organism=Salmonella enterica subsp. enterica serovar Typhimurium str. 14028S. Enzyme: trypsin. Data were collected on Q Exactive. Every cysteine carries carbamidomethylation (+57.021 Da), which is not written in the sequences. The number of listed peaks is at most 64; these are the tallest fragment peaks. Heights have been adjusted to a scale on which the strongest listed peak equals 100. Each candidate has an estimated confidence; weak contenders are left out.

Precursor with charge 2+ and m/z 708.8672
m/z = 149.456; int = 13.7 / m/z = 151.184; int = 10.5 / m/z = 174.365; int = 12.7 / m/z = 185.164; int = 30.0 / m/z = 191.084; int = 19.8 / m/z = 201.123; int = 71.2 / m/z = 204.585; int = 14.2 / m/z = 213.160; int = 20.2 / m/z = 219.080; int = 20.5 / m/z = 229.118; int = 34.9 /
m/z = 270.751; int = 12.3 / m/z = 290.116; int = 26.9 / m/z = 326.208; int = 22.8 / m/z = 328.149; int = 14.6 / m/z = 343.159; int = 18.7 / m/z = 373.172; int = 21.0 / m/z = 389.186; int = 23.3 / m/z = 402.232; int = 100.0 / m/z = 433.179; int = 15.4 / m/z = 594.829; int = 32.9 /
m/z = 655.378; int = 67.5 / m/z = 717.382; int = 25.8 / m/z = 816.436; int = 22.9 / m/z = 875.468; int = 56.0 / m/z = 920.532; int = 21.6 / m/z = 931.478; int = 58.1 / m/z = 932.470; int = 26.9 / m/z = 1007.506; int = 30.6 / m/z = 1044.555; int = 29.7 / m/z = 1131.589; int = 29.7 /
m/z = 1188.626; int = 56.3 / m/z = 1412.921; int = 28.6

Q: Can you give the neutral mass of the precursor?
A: Applying (m/z − 1.00728) × 2 yields 1415.720 Da.

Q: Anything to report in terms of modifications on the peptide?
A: The answer is no.

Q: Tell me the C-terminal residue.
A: Lysine (K)

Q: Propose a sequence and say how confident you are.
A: DLGSLDVNDVIEK 99%

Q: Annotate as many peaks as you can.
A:
ion	m/z
a(2)	201.123
b(2)	229.118
b(4)	373.172
y(6)	717.382
y(7)	816.436
y(8)	931.478
y(9)	1044.555
y(10)	1131.589
y(11)	1188.626
Apparently also in the isolation window: SMAVVGCDPSIMGYGPVPASK (3+, m/z 708.34): b(2) 219.080, b(3) 290.116, b(4) 389.186, y(4) 402.232, y(7) 655.378, y(9) 875.468